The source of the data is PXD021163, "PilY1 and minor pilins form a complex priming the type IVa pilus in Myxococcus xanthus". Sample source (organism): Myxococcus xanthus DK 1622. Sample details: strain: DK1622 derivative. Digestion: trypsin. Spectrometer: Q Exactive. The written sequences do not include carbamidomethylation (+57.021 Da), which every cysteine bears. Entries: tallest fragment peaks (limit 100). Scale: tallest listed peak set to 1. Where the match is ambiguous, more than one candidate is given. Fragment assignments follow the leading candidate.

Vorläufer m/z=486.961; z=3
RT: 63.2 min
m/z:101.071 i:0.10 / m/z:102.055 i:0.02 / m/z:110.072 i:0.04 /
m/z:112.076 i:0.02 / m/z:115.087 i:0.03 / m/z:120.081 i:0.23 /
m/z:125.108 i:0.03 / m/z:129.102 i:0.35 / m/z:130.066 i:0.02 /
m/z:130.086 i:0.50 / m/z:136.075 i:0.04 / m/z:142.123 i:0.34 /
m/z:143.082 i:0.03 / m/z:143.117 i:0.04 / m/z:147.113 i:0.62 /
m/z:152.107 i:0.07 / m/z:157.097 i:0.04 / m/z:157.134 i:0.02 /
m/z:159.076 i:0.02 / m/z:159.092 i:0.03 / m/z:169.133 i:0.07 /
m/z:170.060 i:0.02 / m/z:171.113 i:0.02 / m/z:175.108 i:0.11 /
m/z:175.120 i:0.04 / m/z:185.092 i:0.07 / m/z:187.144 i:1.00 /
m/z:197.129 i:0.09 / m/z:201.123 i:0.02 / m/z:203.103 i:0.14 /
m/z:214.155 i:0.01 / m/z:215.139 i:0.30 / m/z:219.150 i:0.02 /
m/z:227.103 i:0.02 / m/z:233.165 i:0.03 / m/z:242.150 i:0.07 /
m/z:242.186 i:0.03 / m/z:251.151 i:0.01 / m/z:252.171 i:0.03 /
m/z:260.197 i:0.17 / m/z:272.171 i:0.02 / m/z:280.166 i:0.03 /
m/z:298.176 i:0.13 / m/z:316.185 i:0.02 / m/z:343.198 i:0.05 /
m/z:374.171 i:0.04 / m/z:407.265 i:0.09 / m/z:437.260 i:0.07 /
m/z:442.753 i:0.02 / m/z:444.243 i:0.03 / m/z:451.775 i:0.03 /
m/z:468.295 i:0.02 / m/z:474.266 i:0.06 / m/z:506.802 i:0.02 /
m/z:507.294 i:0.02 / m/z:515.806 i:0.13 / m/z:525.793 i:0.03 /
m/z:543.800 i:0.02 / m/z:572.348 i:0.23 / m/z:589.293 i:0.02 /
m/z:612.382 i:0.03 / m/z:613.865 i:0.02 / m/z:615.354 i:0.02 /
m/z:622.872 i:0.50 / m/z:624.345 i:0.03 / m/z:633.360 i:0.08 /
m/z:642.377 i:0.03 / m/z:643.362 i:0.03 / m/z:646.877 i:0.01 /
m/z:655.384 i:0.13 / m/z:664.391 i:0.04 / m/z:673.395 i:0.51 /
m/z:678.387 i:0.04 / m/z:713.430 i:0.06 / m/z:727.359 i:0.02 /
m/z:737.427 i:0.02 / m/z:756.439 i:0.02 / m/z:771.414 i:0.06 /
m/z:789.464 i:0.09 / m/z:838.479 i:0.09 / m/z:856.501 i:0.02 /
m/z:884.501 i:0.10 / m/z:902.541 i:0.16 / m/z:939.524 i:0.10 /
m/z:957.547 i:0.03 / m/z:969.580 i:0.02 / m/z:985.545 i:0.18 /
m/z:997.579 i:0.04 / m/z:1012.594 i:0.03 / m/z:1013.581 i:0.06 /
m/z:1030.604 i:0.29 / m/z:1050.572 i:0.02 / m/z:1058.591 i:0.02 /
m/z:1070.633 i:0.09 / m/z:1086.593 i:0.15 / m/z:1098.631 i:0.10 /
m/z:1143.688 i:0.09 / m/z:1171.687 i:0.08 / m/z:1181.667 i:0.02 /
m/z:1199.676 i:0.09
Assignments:
* 187.144 = a(2)
* 147.113 = y(1)
* 673.395 = y(11)++
* 130.086 = y(1)-NH3
* 622.872 = y(10)++
* 129.102 = y(1)-H2O
* 215.139 = b(2)
* 1030.604 = y(8)
* 120.081 = imm(F)
* 572.348 = y(9)++
* 260.197 = y(2)
* 902.541 = y(7)
* 203.103 = internal TT
* 515.806 = y(8)++
* 298.176 = b(3)-H2O
* 175.108 = internal TT-CO
* 101.071 = imm(Q)
* 197.129 = b(2)-H2O
* 789.464 = y(6)
* 1143.688 = y(9)
* 1199.676 = b(10)
* 407.265 = y(3)
* 1171.687 = a(10)
* 633.360 = y(5)
* 185.092 = internal TT-H2O
* 242.150 = internal IQ
* 1013.581 = y(8)-NH3
* 343.198 = internal TIQ
* 374.171 = internal PEF
* 664.391 = y(11)-H2O++
* 451.775 = y(7)++
* 444.243 = internal TTIQ
* 1012.594 = y(8)-H2O
* 242.186 = y(2)-H2O
* 507.294 = y(8)-NH3++
* 227.103 = internal PE
* 316.185 = b(3)
* 613.865 = y(10)-H2O++
* 615.354 = y(5)-H2O
* 1181.667 = b(10)-H2O
* 506.802 = y(8)-H2O++
* 102.055 = imm(E)
* 214.155 = internal IQ-CO
Sequences that fit:
#1 ITTIQIRPEFIK - confident
Formula: C68H115N17O18 | Monoisotopic mass: 1457.8606 Da | Intensity explained: 71% | Backbone bonds with an ion: 10 of 11 | Protein match: Polyribonucleotide nucleotidyltransferase (pnp, Q1DAM1) | Location: 555-566 | Organism: Myxococcus xanthus | Residues whose order the peaks leave open: P8-E9